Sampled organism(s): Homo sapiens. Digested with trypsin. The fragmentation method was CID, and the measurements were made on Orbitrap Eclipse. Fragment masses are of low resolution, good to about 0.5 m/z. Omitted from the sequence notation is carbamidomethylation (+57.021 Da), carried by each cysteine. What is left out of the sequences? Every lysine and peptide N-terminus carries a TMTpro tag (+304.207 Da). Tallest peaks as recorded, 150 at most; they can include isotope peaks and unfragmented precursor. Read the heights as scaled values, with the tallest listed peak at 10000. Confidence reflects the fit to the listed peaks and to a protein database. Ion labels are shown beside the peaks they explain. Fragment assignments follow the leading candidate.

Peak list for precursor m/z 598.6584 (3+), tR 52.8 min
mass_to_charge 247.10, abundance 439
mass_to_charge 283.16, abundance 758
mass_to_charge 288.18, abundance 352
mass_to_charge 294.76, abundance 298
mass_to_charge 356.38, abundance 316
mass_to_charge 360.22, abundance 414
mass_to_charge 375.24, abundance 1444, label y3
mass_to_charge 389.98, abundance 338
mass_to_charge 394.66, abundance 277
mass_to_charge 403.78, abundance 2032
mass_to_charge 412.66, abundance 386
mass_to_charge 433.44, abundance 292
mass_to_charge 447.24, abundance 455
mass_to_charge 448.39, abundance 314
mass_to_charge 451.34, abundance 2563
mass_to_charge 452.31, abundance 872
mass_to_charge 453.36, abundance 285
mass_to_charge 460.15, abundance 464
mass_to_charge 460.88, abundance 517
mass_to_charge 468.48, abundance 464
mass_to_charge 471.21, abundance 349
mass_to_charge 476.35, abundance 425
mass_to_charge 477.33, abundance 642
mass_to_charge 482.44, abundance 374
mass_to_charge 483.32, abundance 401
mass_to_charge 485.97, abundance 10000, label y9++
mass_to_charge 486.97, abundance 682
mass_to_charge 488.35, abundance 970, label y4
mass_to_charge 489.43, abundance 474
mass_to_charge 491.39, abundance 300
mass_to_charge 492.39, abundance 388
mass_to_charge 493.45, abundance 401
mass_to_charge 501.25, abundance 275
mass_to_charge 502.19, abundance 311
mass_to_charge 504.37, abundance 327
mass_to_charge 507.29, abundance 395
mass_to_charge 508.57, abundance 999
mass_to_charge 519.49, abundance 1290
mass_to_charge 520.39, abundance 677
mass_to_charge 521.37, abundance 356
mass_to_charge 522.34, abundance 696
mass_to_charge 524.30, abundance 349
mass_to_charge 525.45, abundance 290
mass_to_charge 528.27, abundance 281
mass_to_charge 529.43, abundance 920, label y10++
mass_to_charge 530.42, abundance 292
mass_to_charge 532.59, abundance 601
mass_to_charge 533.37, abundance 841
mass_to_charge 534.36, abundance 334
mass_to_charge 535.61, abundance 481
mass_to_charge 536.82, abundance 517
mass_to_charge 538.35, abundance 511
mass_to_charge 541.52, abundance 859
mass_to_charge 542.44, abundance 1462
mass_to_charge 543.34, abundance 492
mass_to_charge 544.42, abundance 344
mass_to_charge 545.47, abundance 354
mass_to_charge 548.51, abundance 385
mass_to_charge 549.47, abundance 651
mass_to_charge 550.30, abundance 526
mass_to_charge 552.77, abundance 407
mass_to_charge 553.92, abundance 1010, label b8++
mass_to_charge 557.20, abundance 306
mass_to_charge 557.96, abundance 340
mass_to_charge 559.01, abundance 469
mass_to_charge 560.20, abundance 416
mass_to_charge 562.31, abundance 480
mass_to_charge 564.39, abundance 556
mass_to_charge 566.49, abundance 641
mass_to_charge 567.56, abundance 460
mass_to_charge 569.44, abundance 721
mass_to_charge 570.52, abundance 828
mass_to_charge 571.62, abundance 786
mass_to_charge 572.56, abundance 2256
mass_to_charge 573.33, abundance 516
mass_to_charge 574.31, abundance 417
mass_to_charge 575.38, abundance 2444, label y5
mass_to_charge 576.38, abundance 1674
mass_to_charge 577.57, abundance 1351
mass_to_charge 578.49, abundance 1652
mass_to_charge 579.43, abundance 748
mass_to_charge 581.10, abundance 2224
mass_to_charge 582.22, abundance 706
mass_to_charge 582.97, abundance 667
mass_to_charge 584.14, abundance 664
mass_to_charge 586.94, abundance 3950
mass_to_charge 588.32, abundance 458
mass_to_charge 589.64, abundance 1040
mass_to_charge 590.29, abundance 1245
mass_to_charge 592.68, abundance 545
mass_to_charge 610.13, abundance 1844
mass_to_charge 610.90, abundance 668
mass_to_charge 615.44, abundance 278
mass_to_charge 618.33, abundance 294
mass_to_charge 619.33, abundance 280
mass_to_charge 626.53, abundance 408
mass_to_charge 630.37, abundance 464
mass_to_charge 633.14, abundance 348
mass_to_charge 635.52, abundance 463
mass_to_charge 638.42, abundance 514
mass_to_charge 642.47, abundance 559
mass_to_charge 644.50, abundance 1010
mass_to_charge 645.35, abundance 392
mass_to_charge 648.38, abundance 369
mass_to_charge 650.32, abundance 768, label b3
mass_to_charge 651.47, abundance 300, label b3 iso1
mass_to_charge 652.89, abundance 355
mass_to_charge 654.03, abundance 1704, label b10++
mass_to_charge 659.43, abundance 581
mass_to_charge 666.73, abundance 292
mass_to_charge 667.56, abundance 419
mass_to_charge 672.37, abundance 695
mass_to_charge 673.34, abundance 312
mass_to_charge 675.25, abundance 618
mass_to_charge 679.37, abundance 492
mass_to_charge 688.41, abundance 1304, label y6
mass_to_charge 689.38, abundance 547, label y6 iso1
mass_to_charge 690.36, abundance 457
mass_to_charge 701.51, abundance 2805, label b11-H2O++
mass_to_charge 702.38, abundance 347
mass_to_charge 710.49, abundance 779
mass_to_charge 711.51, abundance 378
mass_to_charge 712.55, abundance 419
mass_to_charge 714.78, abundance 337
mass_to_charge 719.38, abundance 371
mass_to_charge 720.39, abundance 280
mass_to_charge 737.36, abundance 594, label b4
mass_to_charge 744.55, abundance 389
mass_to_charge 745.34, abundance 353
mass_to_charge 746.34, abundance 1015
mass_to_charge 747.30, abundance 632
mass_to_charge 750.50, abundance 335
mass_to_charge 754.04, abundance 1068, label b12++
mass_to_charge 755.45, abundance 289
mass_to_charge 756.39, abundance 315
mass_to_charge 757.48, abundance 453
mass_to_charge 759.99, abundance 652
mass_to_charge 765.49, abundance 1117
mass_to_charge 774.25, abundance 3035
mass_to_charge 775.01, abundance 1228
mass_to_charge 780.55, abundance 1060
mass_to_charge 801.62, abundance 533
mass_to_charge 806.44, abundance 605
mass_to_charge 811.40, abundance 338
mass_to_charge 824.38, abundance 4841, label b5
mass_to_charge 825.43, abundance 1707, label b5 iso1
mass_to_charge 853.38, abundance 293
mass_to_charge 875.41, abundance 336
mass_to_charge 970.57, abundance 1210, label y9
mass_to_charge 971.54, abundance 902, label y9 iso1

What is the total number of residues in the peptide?
Length: 14 residues.

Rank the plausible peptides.
1) ESESSPGQLSISLR [high]

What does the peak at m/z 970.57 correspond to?
mz=970.57; ion=y9; description=the last 9 residues (PGQLSISLR), charge 1+